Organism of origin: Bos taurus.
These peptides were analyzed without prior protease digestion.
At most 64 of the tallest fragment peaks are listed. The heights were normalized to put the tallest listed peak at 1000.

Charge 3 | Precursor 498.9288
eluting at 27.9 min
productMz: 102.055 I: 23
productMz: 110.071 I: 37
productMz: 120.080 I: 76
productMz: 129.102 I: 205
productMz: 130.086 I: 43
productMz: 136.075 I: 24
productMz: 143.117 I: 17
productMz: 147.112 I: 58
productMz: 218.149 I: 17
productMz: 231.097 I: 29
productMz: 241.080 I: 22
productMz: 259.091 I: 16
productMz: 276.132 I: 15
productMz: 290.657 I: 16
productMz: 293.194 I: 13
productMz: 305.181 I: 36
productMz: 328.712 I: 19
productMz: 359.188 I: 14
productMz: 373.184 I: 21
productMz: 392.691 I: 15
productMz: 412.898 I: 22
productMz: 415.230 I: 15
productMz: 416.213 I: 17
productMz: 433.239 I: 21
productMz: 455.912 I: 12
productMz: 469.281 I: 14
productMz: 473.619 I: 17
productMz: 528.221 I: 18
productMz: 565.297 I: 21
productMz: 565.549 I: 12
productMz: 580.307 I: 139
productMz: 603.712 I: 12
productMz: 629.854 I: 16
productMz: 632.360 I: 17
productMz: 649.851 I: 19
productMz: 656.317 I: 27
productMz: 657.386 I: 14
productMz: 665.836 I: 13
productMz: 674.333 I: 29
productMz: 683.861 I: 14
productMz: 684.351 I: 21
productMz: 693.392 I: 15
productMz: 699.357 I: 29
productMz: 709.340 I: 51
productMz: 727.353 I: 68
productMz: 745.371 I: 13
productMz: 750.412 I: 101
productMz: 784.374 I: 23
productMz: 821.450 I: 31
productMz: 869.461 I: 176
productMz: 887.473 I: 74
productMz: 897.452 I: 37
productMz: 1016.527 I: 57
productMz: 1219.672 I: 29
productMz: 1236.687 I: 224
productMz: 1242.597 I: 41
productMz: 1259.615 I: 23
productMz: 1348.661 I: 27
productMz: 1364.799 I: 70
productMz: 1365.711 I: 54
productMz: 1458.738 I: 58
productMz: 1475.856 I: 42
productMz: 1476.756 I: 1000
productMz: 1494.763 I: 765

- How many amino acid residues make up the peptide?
  It has 13 residues.

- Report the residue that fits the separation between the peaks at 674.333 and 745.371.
  A difference of 71.038 is observed; it matches alanine (A), residue mass 71.037.

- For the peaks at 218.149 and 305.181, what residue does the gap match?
  The observed gap, 87.032, agrees with the residue mass of serine (S), 87.032.

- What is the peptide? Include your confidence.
  EEMRKAGIFQSAK, 99%

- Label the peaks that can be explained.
  - a1, 102.055
- imm(F), 120.080
- y1-H2O, 129.102
- y1-NH3, 130.086
- y1, 147.112
- y2, 218.149
- a2, 231.097
- b2-H2O, 241.080
- b2, 259.091
- y5²⁺, 290.657
- y3, 305.181
- b6²⁺, 373.184
- b7-H2O²⁺, 392.691
- y11³⁺, 412.898
- y4-H2O, 415.230
- y4-NH3, 416.213
- y4, 433.239
- y12³⁺, 455.912
- b4-H2O, 528.221
- y5, 580.307
- b5-H2O, 656.317
- b12-H2O²⁺, 665.836
- b5, 674.333
- y6, 693.392
- b6-H2O, 727.353
- b6, 745.371
- y7, 750.412
- b7-H2O, 784.374
- y8, 821.450
- b8-H2O, 897.452
- y11, 1236.687
- b11-H2O, 1259.615
- b12, 1348.661
- precursor, 1494.763